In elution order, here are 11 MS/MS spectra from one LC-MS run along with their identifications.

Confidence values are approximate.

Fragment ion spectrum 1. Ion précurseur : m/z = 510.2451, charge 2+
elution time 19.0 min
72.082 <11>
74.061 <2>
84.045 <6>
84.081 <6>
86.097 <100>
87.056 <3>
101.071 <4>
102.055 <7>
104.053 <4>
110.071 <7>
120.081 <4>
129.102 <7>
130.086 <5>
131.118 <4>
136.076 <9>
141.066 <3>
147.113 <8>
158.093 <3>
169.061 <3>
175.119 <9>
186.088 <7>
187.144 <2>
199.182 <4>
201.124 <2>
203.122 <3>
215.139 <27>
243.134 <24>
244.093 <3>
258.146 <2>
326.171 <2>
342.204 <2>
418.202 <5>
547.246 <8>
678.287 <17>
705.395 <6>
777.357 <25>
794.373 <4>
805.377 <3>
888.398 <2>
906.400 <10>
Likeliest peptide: IEVMENER - 99%
Formula: C41H70N12O16S
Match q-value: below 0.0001
Fragment ions:
| m/z | ion |
|---|---|
| 72.082 | imm(V) |
| 84.045 | imm(E-H2O) |
| 86.097 | imm(L/I) |
| 87.056 | imm(N) |
| 102.055 | imm(E) |
| 104.053 | imm(M) |
| 158.093 | y1-NH3 |
| 175.119 | y1 |
| 215.139 | a2 |
| 243.134 | b2 |
| 244.093 | int. EN |
| 342.204 | b3 |
| 418.202 | y3 |
| 547.246 | y4 |
| 678.287 | y5 |
| 777.357 | y6 |
| 906.400 | y7 |

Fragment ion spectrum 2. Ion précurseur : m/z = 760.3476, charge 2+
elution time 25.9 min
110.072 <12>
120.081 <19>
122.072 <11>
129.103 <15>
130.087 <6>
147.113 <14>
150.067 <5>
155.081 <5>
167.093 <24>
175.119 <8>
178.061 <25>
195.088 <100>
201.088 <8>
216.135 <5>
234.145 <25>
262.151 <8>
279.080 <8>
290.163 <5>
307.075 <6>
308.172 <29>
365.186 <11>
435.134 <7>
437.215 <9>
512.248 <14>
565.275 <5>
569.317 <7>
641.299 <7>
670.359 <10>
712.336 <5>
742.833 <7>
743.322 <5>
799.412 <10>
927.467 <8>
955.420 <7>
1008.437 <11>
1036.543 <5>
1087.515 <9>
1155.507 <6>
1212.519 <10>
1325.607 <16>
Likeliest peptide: GHLEQNEAEFMSK - 99%
Formula: C64H98N18O23S
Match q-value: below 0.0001
Fragment ions:
| m/z | ion |
|---|---|
| 110.072 | imm(H) |
| 120.081 | imm(F) |
| 129.103 | y1-H2O |
| 130.087 | y1-NH3 |
| 147.113 | y1 |
| 167.093 | a2 |
| 195.088 | b2 |
| 201.088 | int. EA |
| 216.135 | y2-H2O |
| 234.145 | y2 |
| 290.163 | b3-H2O |
| 308.172 | b3 |
| 365.186 | y3 |
| 437.215 | b4 |
| 565.275 | b5 |
| 641.299 | y5 |
| 712.336 | y6 |
| 955.420 | y8 |
| 1008.437 | b9 |
| 1155.507 | b10 |
| 1212.519 | y10 |
| 1325.607 | y11 |

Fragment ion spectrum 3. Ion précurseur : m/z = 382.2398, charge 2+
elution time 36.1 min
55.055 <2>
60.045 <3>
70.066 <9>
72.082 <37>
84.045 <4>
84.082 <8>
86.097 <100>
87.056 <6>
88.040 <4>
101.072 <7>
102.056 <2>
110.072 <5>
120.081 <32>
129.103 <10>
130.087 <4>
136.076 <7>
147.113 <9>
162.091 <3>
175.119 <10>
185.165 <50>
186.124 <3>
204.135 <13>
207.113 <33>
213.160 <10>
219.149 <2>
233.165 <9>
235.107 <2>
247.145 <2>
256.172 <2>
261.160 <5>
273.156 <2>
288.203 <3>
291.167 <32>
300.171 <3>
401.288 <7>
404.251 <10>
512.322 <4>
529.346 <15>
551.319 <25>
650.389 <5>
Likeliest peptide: LVFLSGK - 99%
Formula: C37H62N8O9
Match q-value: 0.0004
Fragment ions:
| m/z | ion |
|---|---|
| 60.045 | imm(S) |
| 72.082 | imm(V) |
| 84.082 | imm(K-NH3) |
| 86.097 | imm(L/I) |
| 120.081 | imm(F) |
| 129.103 | y1-H2O |
| 130.087 | y1-NH3 |
| 147.113 | y1 |
| 185.165 | a2 |
| 186.124 | y2-H2O |
| 204.135 | y2 |
| 213.160 | b2 |
| 219.149 | int. VF-CO |
| 233.165 | int. FL-CO |
| 247.145 | int. VF |
| 261.160 | int. FL |
| 273.156 | y3-H2O |
| 291.167 | y3 |
| 404.251 | y4 |
| 551.319 | y5 |
| 650.389 | y6 |

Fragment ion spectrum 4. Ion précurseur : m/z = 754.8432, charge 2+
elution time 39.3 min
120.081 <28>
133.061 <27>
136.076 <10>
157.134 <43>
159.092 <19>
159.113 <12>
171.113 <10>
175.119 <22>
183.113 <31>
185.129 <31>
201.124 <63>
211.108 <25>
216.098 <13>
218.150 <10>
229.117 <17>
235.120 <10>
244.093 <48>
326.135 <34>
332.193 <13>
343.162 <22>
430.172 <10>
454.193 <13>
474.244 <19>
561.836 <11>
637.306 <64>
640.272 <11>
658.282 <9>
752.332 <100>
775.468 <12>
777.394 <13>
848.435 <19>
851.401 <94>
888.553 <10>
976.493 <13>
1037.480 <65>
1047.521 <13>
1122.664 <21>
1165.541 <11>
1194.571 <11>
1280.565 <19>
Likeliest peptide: EVDQWVDYNNAR - 99%
Formula: C65H93N19O23
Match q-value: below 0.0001
Fragment ions:
| m/z | ion |
|---|---|
| 136.076 | imm(Y) |
| 159.092 | imm(W) |
| 175.119 | y1 |
| 201.124 | a2 |
| 211.108 | b2-H2O |
| 216.098 | int. DQ-CO |
| 229.117 | b2 |
| 244.093 | int. DQ |
| 326.135 | b3-H2O |
| 343.162 | int. VDQ |
| 430.172 | int. DQW |
| 454.193 | b4-H2O |
| 474.244 | y4 |
| 637.306 | y5 |
| 640.272 | b5-H2O |
| 658.282 | b5 |
| 752.332 | y6 |
| 851.401 | y7 |
| 1037.480 | y8 |
| 1165.541 | y9 |
| 1280.565 | y10 |
Probably mixed in: ALESMQASLETEAK, 2+, precursor 754.37. Ions: b2 185.129, y2 218.150, y7 777.394, y8 848.435, y9 976.493, y11 1194.571

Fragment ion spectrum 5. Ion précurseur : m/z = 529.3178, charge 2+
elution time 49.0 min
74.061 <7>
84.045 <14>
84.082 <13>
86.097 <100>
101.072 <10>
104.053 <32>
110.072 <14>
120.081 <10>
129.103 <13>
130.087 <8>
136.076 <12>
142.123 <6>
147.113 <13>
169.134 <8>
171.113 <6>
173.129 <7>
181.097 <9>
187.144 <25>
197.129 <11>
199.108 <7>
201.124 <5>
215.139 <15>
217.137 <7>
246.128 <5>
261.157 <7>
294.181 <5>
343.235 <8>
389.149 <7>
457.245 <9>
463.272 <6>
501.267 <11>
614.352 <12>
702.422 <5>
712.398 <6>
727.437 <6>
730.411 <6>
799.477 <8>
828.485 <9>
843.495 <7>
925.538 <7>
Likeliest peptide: LTLENIINK - 99%
Formula: C47H84N12O15
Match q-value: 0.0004
Fragment ions:
| m/z | ion |
|---|---|
| 74.061 | imm(T) |
| 84.045 | imm(E-H2O) |
| 84.082 | imm(K-NH3) |
| 86.097 | imm(L/I) |
| 129.103 | y1-H2O |
| 130.087 | y1-NH3 |
| 147.113 | y1 |
| 187.144 | a2 |
| 197.129 | b2-H2O |
| 215.139 | b2 |
| 261.157 | y2 |
| 712.398 | y6-H2O |
| 730.411 | y6 |
| 843.495 | y7 |

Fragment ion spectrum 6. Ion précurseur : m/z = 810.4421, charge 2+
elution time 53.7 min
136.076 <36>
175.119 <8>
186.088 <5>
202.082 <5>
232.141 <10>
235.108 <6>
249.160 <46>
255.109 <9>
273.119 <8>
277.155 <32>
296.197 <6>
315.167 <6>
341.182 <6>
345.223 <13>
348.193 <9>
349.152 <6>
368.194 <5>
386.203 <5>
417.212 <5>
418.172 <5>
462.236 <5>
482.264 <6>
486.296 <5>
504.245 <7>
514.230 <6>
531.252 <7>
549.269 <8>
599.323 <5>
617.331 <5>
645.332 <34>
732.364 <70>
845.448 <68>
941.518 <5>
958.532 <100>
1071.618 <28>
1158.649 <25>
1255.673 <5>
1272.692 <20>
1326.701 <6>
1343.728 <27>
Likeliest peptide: LYANSILLSGNEIGR - 99%
Formula: C71H118N20O23
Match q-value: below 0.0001
Fragment ions:
| m/z | ion |
|---|---|
| 136.076 | imm(Y) |
| 175.119 | y1 |
| 186.088 | int. AN |
| 202.082 | int. NS |
| 232.141 | y2 |
| 235.108 | int. YA |
| 249.160 | a2 |
| 255.109 | int. ANS-H2O |
| 273.119 | int. ANS |
| 277.155 | b2 |
| 315.167 | int. NSI |
| 345.223 | y3 |
| 348.193 | b3 |
| 349.152 | int. YAN |
| 386.203 | int. ANSI |
| 462.236 | b4 |
| 531.252 | b5-H2O |
| 549.269 | b5 |
| 645.332 | y6 |
| 732.364 | y7 |
| 845.448 | y8 |
| 958.532 | y9 |
| 1071.618 | y10 |
| 1158.649 | y11 |
| 1255.673 | y12-NH3 |
| 1272.692 | y12 |
| 1326.701 | y13-NH3 |
| 1343.728 | y13 |

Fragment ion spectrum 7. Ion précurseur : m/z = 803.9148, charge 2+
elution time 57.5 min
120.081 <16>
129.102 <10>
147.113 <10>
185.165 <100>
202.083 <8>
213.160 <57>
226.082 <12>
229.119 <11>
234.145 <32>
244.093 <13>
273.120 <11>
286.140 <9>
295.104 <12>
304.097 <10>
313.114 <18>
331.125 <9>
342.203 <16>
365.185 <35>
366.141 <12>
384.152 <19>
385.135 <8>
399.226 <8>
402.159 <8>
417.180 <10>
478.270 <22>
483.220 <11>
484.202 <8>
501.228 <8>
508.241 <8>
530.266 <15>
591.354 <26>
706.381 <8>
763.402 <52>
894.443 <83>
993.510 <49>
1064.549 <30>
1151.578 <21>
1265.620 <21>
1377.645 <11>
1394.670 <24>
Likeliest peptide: LVENSAVMGDLLMSK - 99%
Formula: C68H119N17O23S2
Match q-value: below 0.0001
Fragment ions:
| m/z | ion |
|---|---|
| 129.102 | y1-H2O |
| 147.113 | y1 |
| 185.165 | a2 |
| 202.083 | int. NS |
| 213.160 | b2 |
| 226.082 | int. EN-H2O |
| 229.119 | int. VE |
| 234.145 | y2 |
| 244.093 | int. EN |
| 273.120 | int. NSA |
| 286.140 | int. GDL |
| 304.097 | int. MGD |
| 313.114 | int. ENS-H2O |
| 331.125 | int. ENS |
| 342.203 | b3 |
| 365.185 | y3 |
| 399.226 | int. GDLL |
| 402.159 | int. ENSA |
| 417.180 | int. MGDL |
| 478.270 | y4 |
| 591.354 | y5 |
| 706.381 | y6 |
| 763.402 | y7 |
| 894.443 | y8 |
| 993.510 | y9 |
| 1064.549 | y10 |
| 1151.578 | y11 |
| 1265.620 | y12 |
| 1377.645 | y13-NH3 |
| 1394.670 | y13 |

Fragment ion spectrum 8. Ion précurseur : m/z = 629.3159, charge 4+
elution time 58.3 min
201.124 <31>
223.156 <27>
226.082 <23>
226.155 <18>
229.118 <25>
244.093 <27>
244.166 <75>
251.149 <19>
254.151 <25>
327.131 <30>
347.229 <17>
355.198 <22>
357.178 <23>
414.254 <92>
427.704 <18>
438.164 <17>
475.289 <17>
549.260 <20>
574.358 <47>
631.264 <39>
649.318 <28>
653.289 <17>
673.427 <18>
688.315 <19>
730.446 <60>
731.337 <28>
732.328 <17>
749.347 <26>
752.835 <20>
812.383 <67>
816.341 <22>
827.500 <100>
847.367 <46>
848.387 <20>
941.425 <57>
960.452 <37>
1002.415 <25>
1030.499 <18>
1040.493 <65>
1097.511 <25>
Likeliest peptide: ENTEGEYSGIEHEIVPGVVQSIK - 90%
Formula: C109H172N28O40
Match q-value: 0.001
Fragment ions:
| m/z | ion |
|---|---|
| 226.082 | b2-H2O |
| 244.093 | b2 |
| 254.151 | int. VPG |
| 327.131 | b3-H2O |
| 347.229 | y3 |
| 414.254 | y8^2 |
| 475.289 | y4 |
| 574.358 | y5 |
| 673.427 | y6 |
| 730.446 | y7 |
| 827.500 | y8 |

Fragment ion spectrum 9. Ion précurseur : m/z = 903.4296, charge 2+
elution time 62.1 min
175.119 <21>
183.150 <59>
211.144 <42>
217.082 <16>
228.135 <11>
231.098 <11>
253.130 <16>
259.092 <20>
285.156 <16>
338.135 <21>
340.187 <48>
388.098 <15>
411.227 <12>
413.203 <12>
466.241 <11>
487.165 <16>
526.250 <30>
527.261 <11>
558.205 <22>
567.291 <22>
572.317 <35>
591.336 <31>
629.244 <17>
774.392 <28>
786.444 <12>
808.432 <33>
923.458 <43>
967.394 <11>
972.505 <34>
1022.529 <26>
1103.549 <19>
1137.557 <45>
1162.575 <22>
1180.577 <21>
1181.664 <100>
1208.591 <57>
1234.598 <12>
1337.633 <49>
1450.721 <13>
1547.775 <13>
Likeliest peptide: EEPLEADVDQLTQYR - 99%
Formula: C77H120N20O30
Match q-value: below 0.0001
Fragment ions:
| m/z | ion |
|---|---|
| 175.119 | y1 |
| 231.098 | a2 |
| 259.092 | b2 |
| 338.135 | b3-H2O |
| 340.187 | int. EPL |
| 411.227 | int. PLEA |
| 466.241 | y3 |
| 526.250 | int. PLEAD |
| 567.291 | y4 |
| 774.392 | y13^2 |
| 808.432 | y6 |
| 923.458 | y7 |
| 1022.529 | y8 |
| 1137.557 | y9 |
| 1208.591 | y10 |
| 1337.633 | y11 |
| 1450.721 | y12 |
| 1547.775 | y13 |

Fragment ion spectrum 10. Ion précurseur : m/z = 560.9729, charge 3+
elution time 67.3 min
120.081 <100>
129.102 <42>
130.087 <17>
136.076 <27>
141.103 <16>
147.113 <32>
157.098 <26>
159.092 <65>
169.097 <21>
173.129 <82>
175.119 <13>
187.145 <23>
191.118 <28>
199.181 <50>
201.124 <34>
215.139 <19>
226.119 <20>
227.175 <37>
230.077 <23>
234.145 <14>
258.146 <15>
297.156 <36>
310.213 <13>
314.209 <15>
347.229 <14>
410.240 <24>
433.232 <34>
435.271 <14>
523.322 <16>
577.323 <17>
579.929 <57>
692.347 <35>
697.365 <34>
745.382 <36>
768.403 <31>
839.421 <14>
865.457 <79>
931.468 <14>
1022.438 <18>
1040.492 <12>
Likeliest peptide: SIIITINSFDTELSK - 99%
Formula: C75H125N17O26
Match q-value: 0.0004
Fragment ions:
| m/z | ion |
|---|---|
| 120.081 | imm(F) |
| 129.102 | y1-H2O |
| 130.087 | y1-NH3 |
| 147.113 | y1 |
| 173.129 | a2 |
| 201.124 | b2 |
| 234.145 | y2 |
| 314.209 | b3 |
| 347.229 | y3 |
| 577.323 | y5 |
| 692.347 | y6 |
| 839.421 | y7 |
| 1040.492 | y9 |

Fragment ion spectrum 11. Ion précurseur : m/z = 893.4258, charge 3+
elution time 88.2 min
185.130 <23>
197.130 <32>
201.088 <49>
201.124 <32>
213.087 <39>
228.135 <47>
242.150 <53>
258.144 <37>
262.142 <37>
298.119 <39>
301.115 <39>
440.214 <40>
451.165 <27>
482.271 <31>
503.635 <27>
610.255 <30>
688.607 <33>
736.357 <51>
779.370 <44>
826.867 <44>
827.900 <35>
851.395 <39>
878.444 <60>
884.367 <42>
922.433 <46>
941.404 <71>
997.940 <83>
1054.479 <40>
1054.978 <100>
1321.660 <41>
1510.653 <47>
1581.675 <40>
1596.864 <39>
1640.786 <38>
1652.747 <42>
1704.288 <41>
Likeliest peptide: GLAESILLNDAASGFC[+57.0215]HWTMELDK - 99%
Formula: C117H180N30O38S2
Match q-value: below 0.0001
Fragment ions:
| m/z | ion |
|---|---|
| 185.130 | int. LA |
| 201.088 | int. AE |
| 201.124 | int. SI |
| 228.135 | int. LN |
| 242.150 | b3 |
| 262.142 | y2 |
| 301.115 | int. NDA |
| 440.214 | b5-H2O |
| 610.255 | y9^2 |
| 736.357 | y6 |
| 826.867 | y14^2 |
| 884.367 | y15^2 |
| 922.433 | y7 |
| 941.404 | y16^2 |
| 997.940 | y17^2 |
| 1054.479 | y18^2 |
| 1054.978 | y18^2 M+1 |
| 1510.653 | y12 |
| 1581.675 | y13 |
| 1652.747 | y14 |

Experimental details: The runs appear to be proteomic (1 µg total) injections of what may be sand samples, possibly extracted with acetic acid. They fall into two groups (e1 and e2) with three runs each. Protease for the digest: trypsin. Acquired with HCD fragmentation.